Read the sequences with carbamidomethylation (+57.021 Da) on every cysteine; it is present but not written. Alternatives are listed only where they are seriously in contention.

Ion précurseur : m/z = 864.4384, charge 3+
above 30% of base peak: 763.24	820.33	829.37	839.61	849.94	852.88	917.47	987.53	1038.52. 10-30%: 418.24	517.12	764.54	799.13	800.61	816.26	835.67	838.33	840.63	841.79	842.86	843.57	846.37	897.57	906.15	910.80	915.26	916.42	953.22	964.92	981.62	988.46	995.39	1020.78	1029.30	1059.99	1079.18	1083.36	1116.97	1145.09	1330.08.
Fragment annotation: 839.61 = y8; 910.80 = y9; 981.62 = y10; 800.61 = y18^2; 829.37 = y19^2; 915.26 = y21^2; 964.92 = y22^2; 418.24 = b4; 517.12 = b5; 763.24 = b7; 906.15 = y21-H2O^2; 846.37 = b8-H2O; 917.47 = b9-H2O; 1038.52 = y11 or y23^2; 840.63 = y8 13C
Leading candidate: (+43.01)-GADMVFVTAGMGGGTGTGAAPVIAQIAK [0.35]
Observed mass: 2590.293 Da

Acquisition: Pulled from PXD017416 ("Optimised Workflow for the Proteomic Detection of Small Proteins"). Species of origin: Bacillus subtilis subsp. subtilis str. 168. Experimental condition: strain: 168 trp+; material: cells; extract: Lys-C digest; method: LTQ Orbitrap Elite, CID. Fragmentation: CID. The fragment scans are low resolution (about ±0.5 m/z).